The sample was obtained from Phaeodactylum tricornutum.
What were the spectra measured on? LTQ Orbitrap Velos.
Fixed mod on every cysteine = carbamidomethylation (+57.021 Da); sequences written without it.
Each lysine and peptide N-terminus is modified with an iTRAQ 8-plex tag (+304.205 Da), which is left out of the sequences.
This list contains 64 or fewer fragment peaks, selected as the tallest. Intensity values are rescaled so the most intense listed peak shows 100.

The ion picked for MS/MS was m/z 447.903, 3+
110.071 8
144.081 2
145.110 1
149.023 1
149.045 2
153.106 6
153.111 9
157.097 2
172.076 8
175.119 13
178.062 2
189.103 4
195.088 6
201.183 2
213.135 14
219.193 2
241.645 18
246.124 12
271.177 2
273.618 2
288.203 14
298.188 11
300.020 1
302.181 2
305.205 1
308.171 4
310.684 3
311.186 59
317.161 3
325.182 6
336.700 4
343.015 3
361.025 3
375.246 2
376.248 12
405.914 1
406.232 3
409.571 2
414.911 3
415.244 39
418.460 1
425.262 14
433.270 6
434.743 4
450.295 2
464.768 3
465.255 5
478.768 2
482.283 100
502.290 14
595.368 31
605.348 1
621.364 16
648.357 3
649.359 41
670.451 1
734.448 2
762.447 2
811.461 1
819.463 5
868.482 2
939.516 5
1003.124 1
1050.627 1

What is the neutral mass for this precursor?
1340.687 Da, from (m/z − 1.00728) × 3.

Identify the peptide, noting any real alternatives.
AGS(ph)FLGHIR
Conf.: 99%

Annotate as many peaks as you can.
175.119 is y1 +R, 288.203 is y2 +I, 425.262 is y3 +H, 213.135 is y3^2, 482.283 is y4 +G, 241.645 is y4^2, 595.368 is y5 +L, 298.188 is y5^2, 376.248 is b1 +A, 433.270 is b2 +G, 271.177 is y2-NH3, 465.255 is y4-NH3, 811.461 is y7-H3PO4, 406.232 is y7-H3PO4^2, 868.482 is y8-H3PO4, 434.743 is y8-H3PO4^2, 502.290 is b3-H3PO4, 649.359 is b4-H3PO4, 762.447 is b5-H3PO4, 819.463 is b6-H3PO4, 478.768 is b7-H3PO4^2, 415.244 is precursor-H3PO4^3, 195.088 is internal GH, 308.171 is internal LGH, 110.071 is Imm-H

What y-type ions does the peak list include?
y1, y2, y3, y4 and y5.

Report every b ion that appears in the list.
b1 and b2.